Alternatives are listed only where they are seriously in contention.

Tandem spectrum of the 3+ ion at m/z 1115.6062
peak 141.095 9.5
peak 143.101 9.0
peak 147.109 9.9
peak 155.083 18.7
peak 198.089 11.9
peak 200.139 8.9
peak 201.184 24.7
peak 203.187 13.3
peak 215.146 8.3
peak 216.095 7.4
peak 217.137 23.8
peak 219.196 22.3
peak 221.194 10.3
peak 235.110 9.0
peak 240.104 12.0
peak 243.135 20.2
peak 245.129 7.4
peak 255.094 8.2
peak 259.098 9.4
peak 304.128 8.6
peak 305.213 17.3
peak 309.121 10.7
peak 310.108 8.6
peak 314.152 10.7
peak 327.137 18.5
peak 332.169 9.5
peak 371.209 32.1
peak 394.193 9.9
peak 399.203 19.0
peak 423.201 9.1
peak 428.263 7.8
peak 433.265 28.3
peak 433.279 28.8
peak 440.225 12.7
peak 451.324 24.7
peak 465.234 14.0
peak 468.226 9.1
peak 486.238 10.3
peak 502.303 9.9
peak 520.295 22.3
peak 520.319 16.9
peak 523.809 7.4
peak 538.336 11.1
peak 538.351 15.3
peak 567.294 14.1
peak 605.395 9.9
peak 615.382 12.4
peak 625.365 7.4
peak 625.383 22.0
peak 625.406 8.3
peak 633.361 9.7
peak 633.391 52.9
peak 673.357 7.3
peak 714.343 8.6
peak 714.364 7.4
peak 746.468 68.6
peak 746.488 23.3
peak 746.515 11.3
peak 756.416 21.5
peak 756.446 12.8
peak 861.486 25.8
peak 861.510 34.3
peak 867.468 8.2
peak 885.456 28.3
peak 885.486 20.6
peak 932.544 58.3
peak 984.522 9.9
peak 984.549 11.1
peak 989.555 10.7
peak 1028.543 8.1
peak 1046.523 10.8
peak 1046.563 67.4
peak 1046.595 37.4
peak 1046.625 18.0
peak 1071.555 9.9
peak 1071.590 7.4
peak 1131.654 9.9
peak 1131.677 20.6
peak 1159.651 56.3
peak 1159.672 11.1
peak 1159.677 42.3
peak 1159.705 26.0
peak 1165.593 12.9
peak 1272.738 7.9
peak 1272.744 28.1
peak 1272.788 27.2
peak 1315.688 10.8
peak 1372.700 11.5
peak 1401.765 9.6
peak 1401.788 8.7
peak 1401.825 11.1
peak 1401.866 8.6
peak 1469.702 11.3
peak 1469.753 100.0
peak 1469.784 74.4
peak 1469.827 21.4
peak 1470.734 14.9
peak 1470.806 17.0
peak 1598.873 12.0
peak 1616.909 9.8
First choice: (itraq8)-QSLINAGGIIEQSFLPGPFSVEMSSK(itraq8)
Confidence: 0.99
Could also be: n/a
Intensity explained: 28%
Bonds covered: 14 of 25
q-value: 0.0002
Protein: Lipoxygenase (Ahy_A09g045487, A0A445BMH5)
Residues: 573-598
Interpreted peaks:
451.324 y1
538.351 y2
625.383 y3
756.416 y4
885.456 y5
984.522 y6
1071.555 y7
1315.688 y9
1372.700 y10
1469.753 y11
433.265 b1
520.295 b2
633.391 b3
746.468 b4
867.468 y5-18
502.303 b2-18
615.382 b3-18
1028.543 b8-17
1598.873 b13-17
605.395 a3
399.203 PGPF internal
305.213 tag ion

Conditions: The origin of the sample is Arachis hypogaea. The proteins had been digested by trypsin. MS used: TripleTOF 5600.